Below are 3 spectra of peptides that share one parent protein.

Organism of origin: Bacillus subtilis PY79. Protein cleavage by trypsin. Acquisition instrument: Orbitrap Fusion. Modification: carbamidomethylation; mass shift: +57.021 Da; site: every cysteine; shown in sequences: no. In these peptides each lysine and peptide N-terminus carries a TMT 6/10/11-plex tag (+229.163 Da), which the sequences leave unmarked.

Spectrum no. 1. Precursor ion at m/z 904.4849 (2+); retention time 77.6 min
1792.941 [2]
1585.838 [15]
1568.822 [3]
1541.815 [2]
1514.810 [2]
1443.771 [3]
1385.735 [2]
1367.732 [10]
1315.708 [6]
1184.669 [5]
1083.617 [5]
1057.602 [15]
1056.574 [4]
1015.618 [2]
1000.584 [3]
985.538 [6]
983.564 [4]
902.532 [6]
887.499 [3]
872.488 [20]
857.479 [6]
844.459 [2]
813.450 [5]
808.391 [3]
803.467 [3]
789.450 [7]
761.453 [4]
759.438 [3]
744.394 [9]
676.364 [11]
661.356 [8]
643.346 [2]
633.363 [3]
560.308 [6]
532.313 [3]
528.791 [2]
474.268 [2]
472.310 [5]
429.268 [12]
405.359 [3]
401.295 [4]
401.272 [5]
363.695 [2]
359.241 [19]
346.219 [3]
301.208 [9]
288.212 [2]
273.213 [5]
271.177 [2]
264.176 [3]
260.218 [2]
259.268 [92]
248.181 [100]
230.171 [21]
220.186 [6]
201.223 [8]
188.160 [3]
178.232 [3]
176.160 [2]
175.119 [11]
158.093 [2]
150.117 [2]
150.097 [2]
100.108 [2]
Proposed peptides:
1) AQMTM[Oxidation]IQAITDALR 99%
Fragment matches: 158.09: y1-NH3 | 175.12: y1 | 230.17: tag ion | 271.18: y2-NH3 | 273.21: a1 | 301.21: b1 | 359.24: y3 | 401.27: a2 | 429.27: b2 | 474.27: y4 | 532.31: a3 | 560.31: b3 | 633.36: a4 | 643.35: b4-H2O | 661.36: b4 | 744.39: b5-CH4SO | 759.44: y7 | 808.39: b5 | 857.48: b6-CH4SO | 872.49: precursor-CH4SO(2+) | 887.50: y8 | 983.56: y9-NH3 | 985.54: b7-CH4SO | 1000.58: y9 | 1056.57: b8-CH4SO | 1083.62: y10-CH4SO | 1184.67: y11-CH4SO | 1315.71: y12-CH4SO | 1385.74: b11-CH4SO | 1443.77: y13-CH4SO

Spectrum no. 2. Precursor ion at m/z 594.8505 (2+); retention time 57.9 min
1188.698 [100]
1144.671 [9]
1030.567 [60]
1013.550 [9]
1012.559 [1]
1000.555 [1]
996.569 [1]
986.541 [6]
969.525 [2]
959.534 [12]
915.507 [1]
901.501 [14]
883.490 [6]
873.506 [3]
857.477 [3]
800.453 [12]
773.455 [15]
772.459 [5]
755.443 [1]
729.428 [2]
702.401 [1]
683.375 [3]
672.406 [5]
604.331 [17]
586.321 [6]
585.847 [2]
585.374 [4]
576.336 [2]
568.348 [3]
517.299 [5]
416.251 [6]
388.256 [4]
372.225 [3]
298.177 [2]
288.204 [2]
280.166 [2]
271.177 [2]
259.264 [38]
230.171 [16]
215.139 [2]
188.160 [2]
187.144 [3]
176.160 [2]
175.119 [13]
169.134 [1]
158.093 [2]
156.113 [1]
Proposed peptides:
1) WTSPVTIR 99%
Fragment matches: 158.09: y1-NH3 | 175.12: y1 | 230.17: tag ion | 271.18: y2-NH3 | 280.17: int. PVT-H2O | 288.20: y2 | 298.18: int. PVT | 372.23: y3-NH3 | 388.26: a1 | 416.25: b1 | 517.30: b2 | 568.35: y5-NH3 | 576.34: a3 | 585.37: y5 | 585.85: precursor-H2O(2+) | 586.32: b3-H2O | 604.33: b3 | 672.41: y6 | 683.38: b4-H2O | 755.44: y7-H2O | 772.46: a5 | 773.46: y7 | 800.45: b5 | 873.51: a6 | 883.49: b6-H2O | 901.50: b6 | 996.57: b7-H2O | 1188.70: precursor

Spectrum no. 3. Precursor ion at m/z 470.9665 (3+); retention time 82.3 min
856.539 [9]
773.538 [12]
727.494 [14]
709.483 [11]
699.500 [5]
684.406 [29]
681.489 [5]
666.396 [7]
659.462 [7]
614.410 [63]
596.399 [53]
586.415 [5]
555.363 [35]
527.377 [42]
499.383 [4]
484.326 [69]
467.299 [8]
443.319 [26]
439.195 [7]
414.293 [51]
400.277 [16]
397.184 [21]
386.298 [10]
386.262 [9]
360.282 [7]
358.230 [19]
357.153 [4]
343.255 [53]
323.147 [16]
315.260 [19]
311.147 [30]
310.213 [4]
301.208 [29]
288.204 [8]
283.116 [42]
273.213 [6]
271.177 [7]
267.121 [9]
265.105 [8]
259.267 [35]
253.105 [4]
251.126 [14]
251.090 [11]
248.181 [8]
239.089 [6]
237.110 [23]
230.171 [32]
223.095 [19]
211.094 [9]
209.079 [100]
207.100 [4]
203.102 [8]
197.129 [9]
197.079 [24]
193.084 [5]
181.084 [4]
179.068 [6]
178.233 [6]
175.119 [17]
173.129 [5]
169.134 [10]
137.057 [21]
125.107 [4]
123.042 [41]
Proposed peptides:
1) AILSLEAPVLR 99%
Fragment matches: 175.12: y1 | 230.17: tag ion | 271.18: y2-NH3 | 273.21: a1 | 288.20: y2 | 301.21: b1 | 310.21: int. PVL | 386.30: a2 | 414.29: b2 | 467.30: y4-NH3 | 484.33: y4 | 499.38: a3 | 527.38: b3 | 555.36: y5 | 586.42: a4 | 596.40: b4-H2O | 614.41: b4 | 666.40: y6-H2O | 684.41: y6 | 699.50: a5 | 709.48: b5-H2O | 727.49: b5 | 856.54: b6

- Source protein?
  Pyruvate dehydrogenase E1 component subunit beta (pdhB, P21882).

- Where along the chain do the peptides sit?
  AQMTMIQAITDALR (2-15), WTSPVTIR (109-116), AILSLEAPVLR (281-291).

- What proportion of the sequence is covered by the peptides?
  10% (33 of 325 residues).